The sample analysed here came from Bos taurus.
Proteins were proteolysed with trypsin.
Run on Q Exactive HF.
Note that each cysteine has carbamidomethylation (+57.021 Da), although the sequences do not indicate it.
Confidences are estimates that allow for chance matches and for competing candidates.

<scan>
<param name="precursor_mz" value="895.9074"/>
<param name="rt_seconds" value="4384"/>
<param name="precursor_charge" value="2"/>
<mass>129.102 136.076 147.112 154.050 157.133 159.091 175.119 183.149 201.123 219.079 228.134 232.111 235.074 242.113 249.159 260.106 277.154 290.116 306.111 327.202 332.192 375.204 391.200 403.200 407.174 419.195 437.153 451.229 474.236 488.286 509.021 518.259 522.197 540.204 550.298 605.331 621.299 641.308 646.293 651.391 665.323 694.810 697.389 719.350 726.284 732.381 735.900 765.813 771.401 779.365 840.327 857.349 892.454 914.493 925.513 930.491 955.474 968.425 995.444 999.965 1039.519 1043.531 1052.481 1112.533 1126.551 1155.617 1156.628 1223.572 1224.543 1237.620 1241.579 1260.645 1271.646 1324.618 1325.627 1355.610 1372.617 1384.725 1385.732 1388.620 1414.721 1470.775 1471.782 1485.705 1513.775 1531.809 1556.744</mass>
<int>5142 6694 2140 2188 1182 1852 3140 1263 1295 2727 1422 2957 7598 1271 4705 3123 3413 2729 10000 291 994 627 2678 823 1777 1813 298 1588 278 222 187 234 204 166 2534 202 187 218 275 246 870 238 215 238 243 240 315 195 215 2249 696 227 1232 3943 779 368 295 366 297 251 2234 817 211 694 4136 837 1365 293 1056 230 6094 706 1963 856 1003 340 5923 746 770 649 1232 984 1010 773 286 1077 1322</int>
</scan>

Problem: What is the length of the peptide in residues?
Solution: Number of residues: 15.

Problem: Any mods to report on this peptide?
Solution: Yes. On the peptide: oxidation on M2 and deamidation on N6.

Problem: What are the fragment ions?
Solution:
y1+ 175.119
b2+ 219.079
b3-CH4SO+ 242.113
b3+ 306.111
a4+ 391.200
b4+ 419.195
y3+ 451.229
y7+ 892.454
y8+ 1039.519
y9+ 1126.551
y10-H2O+ 1223.572
y10-NH3+ 1224.543
y10+ 1241.579
y11+ 1372.617
y12+ 1485.705

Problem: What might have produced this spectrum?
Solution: AM(+15.99)SIMN(+0.98)SFVNDLFER (prob. 0.99)